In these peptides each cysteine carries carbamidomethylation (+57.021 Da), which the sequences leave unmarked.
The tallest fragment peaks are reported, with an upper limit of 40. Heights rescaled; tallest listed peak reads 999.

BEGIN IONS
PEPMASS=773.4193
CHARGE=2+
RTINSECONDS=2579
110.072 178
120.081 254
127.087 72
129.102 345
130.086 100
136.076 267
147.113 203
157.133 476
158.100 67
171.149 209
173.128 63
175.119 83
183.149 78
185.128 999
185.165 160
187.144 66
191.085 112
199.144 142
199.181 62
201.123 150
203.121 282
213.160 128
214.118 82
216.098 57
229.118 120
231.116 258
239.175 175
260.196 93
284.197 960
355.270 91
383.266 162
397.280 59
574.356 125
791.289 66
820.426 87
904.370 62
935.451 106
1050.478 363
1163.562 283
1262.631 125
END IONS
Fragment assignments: 185.128 is b2, 284.197 is b3, 157.133 is a2, 1050.478 is y9, 129.102 is y1-H2O, 1163.562 is y10, 171.149 is internal VV-CO, 147.113 is y1, 383.266 is b4, 185.165 is internal LV-CO, 201.123 is internal LN(+0.98)-CO, 199.144 is internal VV, 213.160 is internal LV, 574.356 is y5, 1262.631 is y11, 229.118 is internal LN(+0.98), 935.451 is y8, 130.086 is y1-NH3, 260.196 is y2, 355.270 is a4, 820.426 is y7, 214.118 is internal NV, 216.098 is internal TN
Matches:
1) ALVVLN(+0.98)DMDTNVIK: confident
Formula: C67H116N16O23S; Species: Roseburia intestinalis; Measured neutral mass: 1544.824 Da

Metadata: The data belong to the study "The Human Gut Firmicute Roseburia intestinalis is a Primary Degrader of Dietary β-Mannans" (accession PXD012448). The sample under study is from Roseburia intestinalis L1-82. Recorded for this sample: strain: L1-82; genome: PRJNA30005; medium: YCFA with 0.5% acetylated galactoglucomannan; time: mid-exponential phase. Protease for the digest: trypsin. MS2 spectra: HCD, acquired on Q Exactive.